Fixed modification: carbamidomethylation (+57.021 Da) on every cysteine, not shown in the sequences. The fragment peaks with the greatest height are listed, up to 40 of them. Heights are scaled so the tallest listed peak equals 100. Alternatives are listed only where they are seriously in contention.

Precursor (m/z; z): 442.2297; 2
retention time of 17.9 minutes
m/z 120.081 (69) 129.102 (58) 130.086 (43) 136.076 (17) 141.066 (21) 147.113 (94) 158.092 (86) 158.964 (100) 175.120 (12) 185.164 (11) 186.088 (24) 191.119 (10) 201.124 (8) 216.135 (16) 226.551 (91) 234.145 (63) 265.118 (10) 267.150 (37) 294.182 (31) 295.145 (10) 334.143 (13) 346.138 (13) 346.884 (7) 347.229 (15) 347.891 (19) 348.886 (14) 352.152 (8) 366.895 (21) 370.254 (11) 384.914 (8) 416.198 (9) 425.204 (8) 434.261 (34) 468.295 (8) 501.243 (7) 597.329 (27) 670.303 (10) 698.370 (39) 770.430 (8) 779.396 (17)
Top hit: NATYSISK (confidence 99%)
Share of listed intensity explained: 49% | Bond coverage: 6 of 7 | Stretches of unproven order: N1-A2
Ion assignments: 129.102 y1-H2O; 130.086 y1-NH3; 136.076 imm(Y); 147.113 y1; 158.092 a2; 186.088 b2; 201.124 internal SI; 216.135 y2-H2O; 234.145 y2; 265.118 internal TY; 347.229 y3; 352.152 internal TYS; 434.261 y4; 597.329 y5; 698.370 y6

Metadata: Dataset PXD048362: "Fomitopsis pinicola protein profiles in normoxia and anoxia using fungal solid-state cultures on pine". Species of origin: Fomitopsis pinicola. The peptides result from digestion with trypsin. Analysis was carried out on Orbitrap Exploris 480.